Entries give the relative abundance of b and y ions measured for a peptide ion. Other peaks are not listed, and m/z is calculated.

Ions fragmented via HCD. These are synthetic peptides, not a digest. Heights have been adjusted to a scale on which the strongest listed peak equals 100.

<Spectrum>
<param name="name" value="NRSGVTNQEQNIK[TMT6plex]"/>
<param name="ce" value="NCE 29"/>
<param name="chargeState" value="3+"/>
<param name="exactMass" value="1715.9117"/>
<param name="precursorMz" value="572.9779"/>
<peak_mz>1228.5665 1114.5236 986.4650 860.5039 857.4224 731.4613 729.3638 671.3289 615.3209 614.7869 603.4027 557.7654 551.8063 514.2732 493.7361 489.3598 429.2148 415.2048 376.2757 366.2343 365.1855 358.1833 308.1641 302.2050 271.1513</peak_mz>
<abundance>2 2 16 12 17 29 20 15 26 19 56 9 2 33 20 38 17 3 100 6 6 2 2 2 7</abundance>
<assignment>"b11+" "b10+" "b9+" "y5+" "b8+" "y4+" "b7+" "b12++" "b6+" "b11++" "y3+" "b10++" "y7++" "b5+" "b9++" "y2+" "b8++" "b4+" "y1+" "y4++" "b7++" "b3+" "b6++" "y3++" "b2+"</assignment>
</Spectrum>

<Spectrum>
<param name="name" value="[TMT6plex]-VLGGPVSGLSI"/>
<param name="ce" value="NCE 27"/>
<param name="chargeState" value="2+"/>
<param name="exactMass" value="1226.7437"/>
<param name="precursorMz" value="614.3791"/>
<peak_mz>1009.6243 896.5403 839.5188 752.4868 556.3656 499.3441 476.2715 442.3227 332.2180 329.2386 219.1339 132.1019</peak_mz>
<abundance>19 56 15 41 25 3 8 6 5 5 100 10</abundance>
<assignment>"b9+" "b8+" "b7+" "b6+" "b4+" "b3+" "y5+" "b2+" "y3+" "b1+" "y2+" "y1+"</assignment>
</Spectrum>

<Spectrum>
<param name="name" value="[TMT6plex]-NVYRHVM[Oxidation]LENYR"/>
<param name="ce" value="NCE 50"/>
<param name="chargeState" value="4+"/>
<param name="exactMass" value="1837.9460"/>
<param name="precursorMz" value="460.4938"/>
<peak_mz>899.5049 762.4460 694.3519 606.3448 581.2678 573.3080 499.7903 452.2252 450.2561 443.2816 420.2358 381.7266 344.2131 338.1823 300.5065 175.1190</peak_mz>
<abundance>3 28 7 43 14 1 8 26 37 81 6 100 89 20 3 65</abundance>
<assignment>"b5+" "b4+" "y5+" "b3+" "y4+" "b7++" "b6++" "y3+" "b5++" "b2+" "b8+++" "b4++" "b1+" "y2+" "b5+++" "y1+"</assignment>
</Spectrum>

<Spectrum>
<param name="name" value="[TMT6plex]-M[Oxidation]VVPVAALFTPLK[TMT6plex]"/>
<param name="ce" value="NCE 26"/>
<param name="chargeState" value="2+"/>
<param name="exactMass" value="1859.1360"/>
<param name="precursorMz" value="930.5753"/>
<peak_mz>1483.9449 1384.8766 1285.8081 1274.7380 1188.7554 1173.6903 1089.6869 1026.6219 1018.6498 947.6127 913.5378 842.5007 834.5287 771.4636 692.9419 687.4603 643.4077 586.4125 575.3424 476.2740 377.2056 376.2757</peak_mz>
<abundance>5 8 68 14 2 7 12 8 9 9 8 8 13 10 1 17 4 54 100 21 13 18</abundance>
<assignment>"y12+" "y11+" "y10+" "b10+" "y9+" "b9+" "y8+" "b8+" "y7+" "y6+" "b7+" "b6+" "y5+" "b5+" "y11++" "y4+" "y10++" "y3+" "b3+" "b2+" "b1+" "y1+"</assignment>
</Spectrum>

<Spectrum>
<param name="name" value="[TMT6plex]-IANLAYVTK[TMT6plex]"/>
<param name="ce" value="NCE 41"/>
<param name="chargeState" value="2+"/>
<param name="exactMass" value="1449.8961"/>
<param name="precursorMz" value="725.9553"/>
<peak_mz>1108.6564 1075.6349 1037.6193 974.5872 923.5764 875.5188 810.4922 739.4551 712.4555 641.4184 576.3918 528.3343 477.3234 414.2914 376.2757 343.2543</peak_mz>
<abundance>9 3 6 9 7 32 23 31 69 58 35 100 61 50 53 70</abundance>
<assignment>"y8+" "b8+" "y7+" "b7+" "y6+" "b6+" "y5+" "y4+" "b5+" "b4+" "y3+" "b3+" "y2+" "b2+" "y1+" "b1+"</assignment>
</Spectrum>

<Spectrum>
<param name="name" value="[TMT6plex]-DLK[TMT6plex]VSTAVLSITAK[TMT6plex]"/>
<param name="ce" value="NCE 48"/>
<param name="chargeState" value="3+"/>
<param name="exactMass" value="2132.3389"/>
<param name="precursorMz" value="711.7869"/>
<peak_mz>1272.7927 1173.7244 1102.6873 1001.6395 960.6291 914.6075 861.5607 815.5391 748.4766 736.9581 693.4421 661.4446 636.9000 587.3658 551.8472 548.3605 516.3367 501.3234 458.2812 457.8074 447.3128 431.2840 408.2732 376.2757 345.1971</peak_mz>
<abundance>2 6 5 5 2 7 9 17 26 3 7 20 35 100 98 70 1 66 27 30 55 3 37 76 66</abundance>
<assignment>"b8+" "b7+" "b6+" "b5+" "y7+" "b4+" "y6+" "b3+" "y5+" "b10++" "b9++" "y4+" "b8++" "b7++" "b6++" "y3+" "y8++" "b5++" "b2+" "b4++" "y2+" "y6++" "b3++" "y1+" "b1+"</assignment>
</Spectrum>

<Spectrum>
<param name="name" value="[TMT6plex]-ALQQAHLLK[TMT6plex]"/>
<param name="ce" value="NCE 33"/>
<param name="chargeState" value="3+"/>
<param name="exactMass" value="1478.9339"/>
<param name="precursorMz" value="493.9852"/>
<peak_mz>878.5046 810.5399 741.4457 739.5027 670.4086 602.4438 590.3742 552.8400 542.3500 496.2979 489.3598 439.7559 414.2914 405.7736 376.2757 370.2550 301.2073</peak_mz>
<abundance>2 3 48 15 26 61 2 5 25 21 100 73 14 4 38 28 4</abundance>
<assignment>"b6+" "y5+" "b5+" "y4+" "b4+" "y3+" "y8++" "b8++" "b3+" "b7++" "y2+" "b6++" "b2+" "y5++" "y1+" "y4++" "b1+"</assignment>
</Spectrum>

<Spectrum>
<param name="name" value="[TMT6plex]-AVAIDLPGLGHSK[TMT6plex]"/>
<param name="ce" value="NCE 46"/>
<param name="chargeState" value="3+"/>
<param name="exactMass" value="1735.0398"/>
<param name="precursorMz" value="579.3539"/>
<peak_mz>966.5822 924.5464 827.4937 812.5079 770.4722 699.4238 657.3881 600.3667 584.3969 471.3128 463.3078 462.7769 414.2505 400.2757 385.7397 376.2757 329.1977 301.2073 300.6870</peak_mz>
<abundance>2 4 5 10 2 100 17 11 19 78 79 5 3 50 2 28 6 43 14</abundance>
<assignment>"b8+" "y7+" "y6+" "b6+" "y5+" "b5+" "y4+" "y3+" "b4+" "b3+" "y2+" "y7++" "y6++" "b2+" "y5++" "y1+" "y4++" "b1+" "y3++"</assignment>
</Spectrum>

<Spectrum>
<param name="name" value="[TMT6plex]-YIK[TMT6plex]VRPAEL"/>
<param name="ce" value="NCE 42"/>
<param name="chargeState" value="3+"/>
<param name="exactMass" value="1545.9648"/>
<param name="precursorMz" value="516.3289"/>
<peak_mz>1041.6617 684.4039 608.4025 585.3355 577.8766 559.8762 521.3345 506.3176 481.8256 432.2914 429.2344 393.2336 332.1816 261.1445 132.1019</peak_mz>
<abundance>3 6 2 5 9 3 15 13 35 100 12 29 3 3 16</abundance>
<assignment>"y7+" "y6+" "b6++" "y5+" "y8++" "b5++" "y7++" "b2+" "b4++" "b3++" "y4+" "b1+" "y3+" "y2+" "y1+"</assignment>
</Spectrum>

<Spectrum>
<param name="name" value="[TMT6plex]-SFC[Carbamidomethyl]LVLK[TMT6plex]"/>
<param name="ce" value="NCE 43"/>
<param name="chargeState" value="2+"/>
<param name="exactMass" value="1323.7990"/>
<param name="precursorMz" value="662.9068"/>
<peak_mz>1008.6113 949.5378 861.5429 836.4538 737.3854 701.5123 624.3013 588.4282 489.3598 464.2707 376.2757 317.2022</peak_mz>
<abundance>8 17 16 58 86 20 100 36 72 31 77 56</abundance>
<assignment>"y6+" "b6+" "y5+" "b5+" "b4+" "y4+" "b3+" "y3+" "y2+" "b2+" "y1+" "b1+"</assignment>
</Spectrum>

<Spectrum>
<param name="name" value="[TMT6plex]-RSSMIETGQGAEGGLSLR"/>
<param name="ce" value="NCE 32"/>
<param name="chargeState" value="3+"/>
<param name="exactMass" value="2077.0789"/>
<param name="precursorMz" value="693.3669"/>
<peak_mz>1276.6517 1274.6335 1219.6302 1145.5909 1091.5717 1044.5432 1034.5502 987.5218 952.4909 933.5025 895.9489 859.4632 852.4329 804.4599 802.4418 795.8908 767.3801 738.8693 731.4046 691.3759 674.3480 638.8295 610.3188 602.3621 573.2991 546.2895 545.3406 517.7787 488.3191 467.2549 402.7336 375.2350 346.1916 288.2030 280.6713 237.1553 193.6393 175.1190</peak_mz>
<abundance>3 8 5 21 16 30 8 15 10 23 11 100 10 10 29 16 11 33 50 9 50 60 76 68 2 33 12 33 4 69 14 12 11 5 3 1 2 24</abundance>
<assignment>"b10+" "y13+" "b9+" "y12+" "b8+" "y11+" "b7+" "y10+" "b17++" "b6+" "b16++" "y9+" "b15++" "b5+" "y8+" "b14++" "b13++" "b12++" "y7+" "b4+" "b11++" "b10++" "b9++" "y6+" "y12++" "b8++" "y5+" "b7++" "y4+" "b6++" "b5++" "y3+" "b4++" "y2+" "b3++" "b2++" "b1++" "y1+"</assignment>
</Spectrum>